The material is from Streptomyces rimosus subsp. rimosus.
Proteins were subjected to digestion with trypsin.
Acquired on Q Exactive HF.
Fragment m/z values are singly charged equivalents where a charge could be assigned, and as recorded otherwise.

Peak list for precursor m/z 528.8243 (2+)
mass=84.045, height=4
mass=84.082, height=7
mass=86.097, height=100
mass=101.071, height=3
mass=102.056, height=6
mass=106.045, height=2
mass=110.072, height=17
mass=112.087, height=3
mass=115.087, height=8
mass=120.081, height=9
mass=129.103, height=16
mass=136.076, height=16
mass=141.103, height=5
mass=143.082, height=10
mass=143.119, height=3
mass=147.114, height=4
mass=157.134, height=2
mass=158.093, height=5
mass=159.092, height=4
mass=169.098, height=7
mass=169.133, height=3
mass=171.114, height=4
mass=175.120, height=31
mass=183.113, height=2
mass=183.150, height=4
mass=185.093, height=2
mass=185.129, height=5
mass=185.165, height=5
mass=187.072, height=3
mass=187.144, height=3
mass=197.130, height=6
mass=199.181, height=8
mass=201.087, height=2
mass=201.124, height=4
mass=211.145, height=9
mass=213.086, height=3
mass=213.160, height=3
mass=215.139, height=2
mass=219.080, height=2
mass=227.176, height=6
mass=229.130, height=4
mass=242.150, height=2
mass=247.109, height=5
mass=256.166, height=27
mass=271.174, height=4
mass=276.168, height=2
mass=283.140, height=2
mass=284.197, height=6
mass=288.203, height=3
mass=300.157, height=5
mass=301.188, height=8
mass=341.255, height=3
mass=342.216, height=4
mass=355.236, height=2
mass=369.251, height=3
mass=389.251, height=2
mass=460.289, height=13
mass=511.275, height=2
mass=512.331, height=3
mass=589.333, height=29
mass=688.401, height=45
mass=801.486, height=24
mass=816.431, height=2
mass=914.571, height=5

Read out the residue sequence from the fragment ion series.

A neutral mass of 1055.634 Da follows from the precursor at m/z 528.8243 with charge 2+.

Start at 19.018 (water plus a proton) and follow the y series from the C-terminus:
y1 175.120: +156.102 = R
y2 276.168: +101.048 = T
y3 389.251: +113.083 = L/I
y4 460.289: +71.038 = A
y5 589.333: +129.044 = E
y6 688.401: +99.068 = V
y7 801.486: +113.085 = L/I
y8 914.571: +113.085 = L/I
From the last y ion up to MH+: 142.07 = perhaps A + A

b series from the N-terminal end, starting value H+ (1.007):
b2 143.082: +142.075 = perhaps A + A
b3 256.166: +113.084 = L/I
b4 369.251: +113.085 = L/I

Together the steps give <142.075>LLVEALTR, with each open stretch written as its mass. L = Leu or Ile.

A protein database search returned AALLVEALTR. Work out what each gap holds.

Gap 142.075 -> AA (142.074)
Whole peptide: calculated 1055.634 Da, measured 1055.634.

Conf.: 99%
Peaks accounted for:
Imm-E-H2O: 84.05
Imm-L/I: 86.10
Imm-E: 102.06
Imm-R-NH3: 112.09
a2: 115.09
b2: 143.08
internal AL-CO: 157.13
y1-NH3: 158.09
y1: 175.12
internal AL: 185.13
internal LV-CO: 185.17
internal LT-CO: 187.14
internal LT-H2O: 197.13
internal LL-CO: 199.18
internal EA: 201.09
internal LV: 213.16
internal LT: 215.14
internal LL: 227.18
b3: 256.17
y2: 276.17
internal VEA: 300.16
a4: 341.26
b4: 369.25
y3: 389.25
y4: 460.29
y5: 589.33
y6: 688.40
y7: 801.49
y8: 914.57